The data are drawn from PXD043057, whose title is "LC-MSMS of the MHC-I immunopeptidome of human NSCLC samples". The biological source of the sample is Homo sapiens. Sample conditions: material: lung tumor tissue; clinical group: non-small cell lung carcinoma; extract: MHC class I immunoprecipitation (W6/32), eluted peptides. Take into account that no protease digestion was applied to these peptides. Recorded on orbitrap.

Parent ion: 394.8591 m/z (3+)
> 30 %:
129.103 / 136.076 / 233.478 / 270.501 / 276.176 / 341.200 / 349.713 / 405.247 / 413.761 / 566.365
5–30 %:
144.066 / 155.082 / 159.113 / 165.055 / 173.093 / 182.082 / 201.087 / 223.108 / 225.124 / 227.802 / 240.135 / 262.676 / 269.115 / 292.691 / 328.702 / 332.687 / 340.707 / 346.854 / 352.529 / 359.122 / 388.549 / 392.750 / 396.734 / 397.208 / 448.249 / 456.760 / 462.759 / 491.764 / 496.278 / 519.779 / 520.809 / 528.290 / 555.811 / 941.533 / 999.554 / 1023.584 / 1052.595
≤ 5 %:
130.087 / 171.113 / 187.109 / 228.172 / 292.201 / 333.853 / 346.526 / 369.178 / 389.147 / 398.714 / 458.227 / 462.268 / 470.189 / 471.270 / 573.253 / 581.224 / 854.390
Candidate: AEKEDNVKSY
Match confidence: 0.90
PTMs: none; Chemical formula: C50H79N13O20; Theoretical neutral mass: 1181.5564 Da; Precursor error: -0.8 ppm; Intensity explained: 14%; Backbone bonds with an ion: 8 of 9; Species: Homo sapiens; Measured neutral mass: 1181.555 Da; Order not shown by the fragments: A1-E2
Labelled peaks:
  136.076 imm(Y)
  173.093 a2
  182.082 y1
  201.087 b2
  269.115 y2
  397.208 y3
  458.227 b4
  496.278 y4
  573.253 b5
  854.390 y7